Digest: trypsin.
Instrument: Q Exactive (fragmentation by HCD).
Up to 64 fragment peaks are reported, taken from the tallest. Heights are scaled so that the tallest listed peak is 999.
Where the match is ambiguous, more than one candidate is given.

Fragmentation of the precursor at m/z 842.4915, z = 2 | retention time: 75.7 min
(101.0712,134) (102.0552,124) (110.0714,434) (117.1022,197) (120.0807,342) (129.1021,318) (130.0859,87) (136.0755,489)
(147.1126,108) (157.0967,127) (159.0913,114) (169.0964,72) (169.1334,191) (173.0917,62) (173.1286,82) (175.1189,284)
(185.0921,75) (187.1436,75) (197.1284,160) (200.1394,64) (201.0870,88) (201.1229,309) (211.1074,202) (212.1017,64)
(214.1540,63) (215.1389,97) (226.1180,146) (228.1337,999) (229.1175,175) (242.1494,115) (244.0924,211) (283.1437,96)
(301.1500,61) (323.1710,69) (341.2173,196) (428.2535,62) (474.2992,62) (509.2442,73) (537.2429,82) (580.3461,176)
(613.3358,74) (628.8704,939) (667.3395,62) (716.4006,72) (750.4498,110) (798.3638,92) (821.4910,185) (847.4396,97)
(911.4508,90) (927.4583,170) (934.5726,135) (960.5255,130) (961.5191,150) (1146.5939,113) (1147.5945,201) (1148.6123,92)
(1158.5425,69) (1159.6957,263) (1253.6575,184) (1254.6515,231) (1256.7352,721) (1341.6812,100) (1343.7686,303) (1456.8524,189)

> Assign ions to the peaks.
175.1189: y1
474.2992: y4
750.4498: y6
821.4910: y7
934.5726: y8
1159.6957: y10
580.3461: y10^2
1256.7352: y11
628.8704: y11^2
1343.7686: y12
1456.8524: y13
228.1337: b2
341.2173: b3
428.2535: b4
211.1074: b2-17
200.1394: a2
157.0967: internal-SP-28
173.1286: internal-LS-28
185.0921: internal-SP
201.1229: internal-LS
214.1540: internal-QL-28
226.1180: internal-PQ
242.1494: internal-QL
323.1710: internal-PPQ
101.0712: immonium Q
136.0755: immonium Y

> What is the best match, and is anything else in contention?
1. VQLSPPQLAYIVVTR (confidence 99%)

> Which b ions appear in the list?
b2, b3 and b4.